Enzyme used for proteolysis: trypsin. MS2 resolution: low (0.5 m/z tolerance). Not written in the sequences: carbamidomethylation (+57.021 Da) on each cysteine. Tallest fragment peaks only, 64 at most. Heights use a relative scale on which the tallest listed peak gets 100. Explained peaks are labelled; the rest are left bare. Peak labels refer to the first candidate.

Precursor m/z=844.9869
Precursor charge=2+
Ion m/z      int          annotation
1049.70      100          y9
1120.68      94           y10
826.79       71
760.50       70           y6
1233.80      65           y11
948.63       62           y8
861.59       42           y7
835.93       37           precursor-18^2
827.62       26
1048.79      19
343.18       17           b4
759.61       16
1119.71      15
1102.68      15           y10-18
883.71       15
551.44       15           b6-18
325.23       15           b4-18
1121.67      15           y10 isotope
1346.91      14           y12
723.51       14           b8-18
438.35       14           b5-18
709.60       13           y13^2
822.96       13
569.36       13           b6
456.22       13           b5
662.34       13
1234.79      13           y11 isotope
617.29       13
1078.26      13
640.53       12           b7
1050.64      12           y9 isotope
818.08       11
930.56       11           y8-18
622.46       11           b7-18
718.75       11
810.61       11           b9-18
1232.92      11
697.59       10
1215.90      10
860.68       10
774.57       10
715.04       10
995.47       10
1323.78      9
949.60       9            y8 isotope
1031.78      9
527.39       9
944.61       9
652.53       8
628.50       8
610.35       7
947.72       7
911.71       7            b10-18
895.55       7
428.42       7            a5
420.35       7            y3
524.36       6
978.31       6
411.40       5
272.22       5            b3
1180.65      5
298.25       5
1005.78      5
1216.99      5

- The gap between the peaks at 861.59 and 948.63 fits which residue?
  The gap equals 87.04 and corresponds to serine (S), which has a residue mass of 87.03.

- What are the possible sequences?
  1) SALAILATSTPNEVK[Label:13C(6)15N(2)]R[Label:13C(6)15N(4)]	99%

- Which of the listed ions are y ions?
  y3, y6, y7, y8, y9, y10, y11, y12 and y13.